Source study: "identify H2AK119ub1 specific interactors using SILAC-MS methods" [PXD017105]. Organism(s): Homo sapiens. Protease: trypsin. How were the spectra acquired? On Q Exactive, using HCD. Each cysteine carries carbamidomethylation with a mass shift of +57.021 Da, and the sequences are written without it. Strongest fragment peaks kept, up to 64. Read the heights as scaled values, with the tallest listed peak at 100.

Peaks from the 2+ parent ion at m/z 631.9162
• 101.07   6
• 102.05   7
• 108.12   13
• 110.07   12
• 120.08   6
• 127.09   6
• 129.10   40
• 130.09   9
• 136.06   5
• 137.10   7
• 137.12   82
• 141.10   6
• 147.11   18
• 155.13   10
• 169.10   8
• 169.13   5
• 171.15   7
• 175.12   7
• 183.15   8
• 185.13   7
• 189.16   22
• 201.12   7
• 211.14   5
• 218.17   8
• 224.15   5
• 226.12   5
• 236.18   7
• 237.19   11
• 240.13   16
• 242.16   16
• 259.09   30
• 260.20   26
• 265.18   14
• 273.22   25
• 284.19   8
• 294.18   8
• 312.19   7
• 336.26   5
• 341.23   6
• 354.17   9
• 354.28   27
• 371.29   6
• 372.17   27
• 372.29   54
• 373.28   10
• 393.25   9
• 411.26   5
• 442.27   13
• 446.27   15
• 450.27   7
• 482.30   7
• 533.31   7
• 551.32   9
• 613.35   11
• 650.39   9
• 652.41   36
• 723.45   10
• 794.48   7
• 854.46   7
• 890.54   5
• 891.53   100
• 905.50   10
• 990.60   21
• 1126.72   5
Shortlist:
1. K[Label:13C(6)15N(2)]K[Label:13C(6)15N(2)]VPAAPITVSK[Label:13C(6)15N(2)] | firm
PTMs: a heavy SILAC label on K1, a heavy SILAC label on K2 and a heavy SILAC label on K12 | Formula: C39[13C]18H103N9[15N]6O15 | Calculated mass: 1261.8184 Da | Precursor error: -0.4 ppm | Backbone bonds with an ion: 10 of 11 | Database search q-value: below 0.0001 | Protein match: Zinc finger protein 512B (ZNF512B, Q96KM6) | Stretches of unproven order: P7-I8
Peaks accounted for: 155.13 y1, 242.16 y2, 341.23 y3, 442.27 y4, 652.41 y6, 723.45 y7, 794.48 y8, 891.53 y9, 446.27 y9²⁺, 990.60 y10, 1126.72 y11, 273.22 b2, 372.29 b3, 137.12 y1-H2O, 224.15 y2-H2O, 354.28 b3-H2O, 240.13 PAA internal, 294.18 PIT-H2O internal, 312.19 PIT internal, 411.26 PITV internal, 450.27 PAAPI internal, 551.32 PAAPIT internal